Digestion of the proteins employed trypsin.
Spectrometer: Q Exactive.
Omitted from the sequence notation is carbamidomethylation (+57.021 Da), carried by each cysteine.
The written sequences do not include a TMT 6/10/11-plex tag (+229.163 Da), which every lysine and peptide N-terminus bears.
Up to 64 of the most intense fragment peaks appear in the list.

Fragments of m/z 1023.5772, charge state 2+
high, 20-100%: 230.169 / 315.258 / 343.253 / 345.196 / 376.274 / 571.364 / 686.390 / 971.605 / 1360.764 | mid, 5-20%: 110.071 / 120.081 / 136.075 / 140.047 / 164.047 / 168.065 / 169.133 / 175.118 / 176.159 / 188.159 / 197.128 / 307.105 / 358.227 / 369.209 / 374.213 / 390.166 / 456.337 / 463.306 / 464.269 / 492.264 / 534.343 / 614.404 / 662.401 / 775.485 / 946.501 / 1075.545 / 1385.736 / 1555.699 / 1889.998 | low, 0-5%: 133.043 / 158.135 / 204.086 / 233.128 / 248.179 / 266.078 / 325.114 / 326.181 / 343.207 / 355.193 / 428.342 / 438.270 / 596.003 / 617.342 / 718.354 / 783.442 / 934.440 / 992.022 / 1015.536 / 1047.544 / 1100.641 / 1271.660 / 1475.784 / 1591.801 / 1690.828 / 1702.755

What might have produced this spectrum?
LIDDPYEPVIQASK [very strong]

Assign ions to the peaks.
136.08 imm. Y, 169.13 int PV-28, 197.13 int PV, 230.17 cleaved tag, 315.26 a1, 343.25 b1, 376.27 y1, 390.17 int PYE, 428.34 a2, 438.27 int PVIQ, 456.34 b2, 463.31 y2, 534.34 y3, 571.36 b3, 662.40 y4, 686.39 b4, 775.49 y5, 783.44 b5, 946.50 b6, 971.61 y7, 1075.55 b7, 1100.64 y8, 1271.66 b9, 1360.76 y10, 1475.78 y11

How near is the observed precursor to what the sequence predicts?
The calculated m/z equals 1023.5798; accordingly, the error equals -2.5 ppm.

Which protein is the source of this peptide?
Uncharacterized protein (NEMVEDRAFT_v1g206043, A7S348), residues 106 to 119 (shared; other genes: 1).